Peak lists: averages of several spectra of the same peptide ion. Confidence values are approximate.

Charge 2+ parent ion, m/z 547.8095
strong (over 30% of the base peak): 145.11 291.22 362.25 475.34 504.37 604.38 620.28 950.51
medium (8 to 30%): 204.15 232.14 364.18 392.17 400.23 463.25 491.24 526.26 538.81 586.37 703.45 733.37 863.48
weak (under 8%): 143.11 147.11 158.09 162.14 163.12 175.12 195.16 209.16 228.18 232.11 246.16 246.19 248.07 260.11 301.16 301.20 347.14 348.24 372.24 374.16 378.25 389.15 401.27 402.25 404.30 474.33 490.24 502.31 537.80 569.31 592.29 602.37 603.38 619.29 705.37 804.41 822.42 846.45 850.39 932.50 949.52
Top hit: (+144.10)-SC(+57.02)VELAK(+144.10)
Confidence: 99%
Runners-up: none close
Mods: an iTRAQ 4-plex tag on the N-terminus, carbamidomethylation on C2 and an iTRAQ 4-plex tag on K7
Order taken from the database: none
What each peak is: intact tag 145.11, a1 204.15, C(+57.02)V-CO internal 232.11, b1 232.14, C(+57.02)V internal 260.11, y1 291.22, y2 362.25, a2 364.18, b2-H2O 374.16, C(+57.02)VE internal 389.15, b2 392.17, a3 463.25, y3 475.34, b3 491.24, precursor-H2O++ 538.81, y4-H2O 586.37, a4 592.29, y4 604.38, b4 620.28, y5 703.45, a5 705.37, b5 733.37, b6 804.41, y6-NH3 846.45, y6 863.48

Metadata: The sample comes from Plasmodium falciparum. Ion dissociation was performed by HCD.